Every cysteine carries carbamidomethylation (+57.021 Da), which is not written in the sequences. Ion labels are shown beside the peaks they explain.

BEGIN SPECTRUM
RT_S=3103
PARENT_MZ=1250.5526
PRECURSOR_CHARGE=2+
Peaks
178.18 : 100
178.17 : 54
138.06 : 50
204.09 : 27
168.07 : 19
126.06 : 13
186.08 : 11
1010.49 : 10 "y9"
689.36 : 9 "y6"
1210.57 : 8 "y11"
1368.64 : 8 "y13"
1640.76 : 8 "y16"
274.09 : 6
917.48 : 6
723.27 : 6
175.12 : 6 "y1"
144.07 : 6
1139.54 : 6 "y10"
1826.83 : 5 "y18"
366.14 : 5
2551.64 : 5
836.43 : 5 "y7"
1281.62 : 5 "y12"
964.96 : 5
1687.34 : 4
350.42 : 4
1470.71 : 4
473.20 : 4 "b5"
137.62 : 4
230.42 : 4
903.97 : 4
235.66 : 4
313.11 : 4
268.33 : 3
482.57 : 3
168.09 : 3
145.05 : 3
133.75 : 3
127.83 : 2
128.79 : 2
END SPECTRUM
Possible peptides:
  AADSQNSGEGNTSAAESSFSQEVAR: 90%
Formula: C98H154N32O45
Monoisotopic mass: 2499.0746 Da
Precursor mass error: +6.4 ppm
Share of listed intensity explained: 17%
Cleavages seen: 11 of 24
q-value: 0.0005
Organism: Mus musculus
Residues whose order the peaks leave open: A1-Q5, N6-S7, G8-E9, G10-T12, S20-A24

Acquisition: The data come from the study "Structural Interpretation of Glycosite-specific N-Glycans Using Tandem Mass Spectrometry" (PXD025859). Proteolysis was carried out with trypsin. How were the spectra acquired? On Orbitrap Fusion Lumos, using HCD.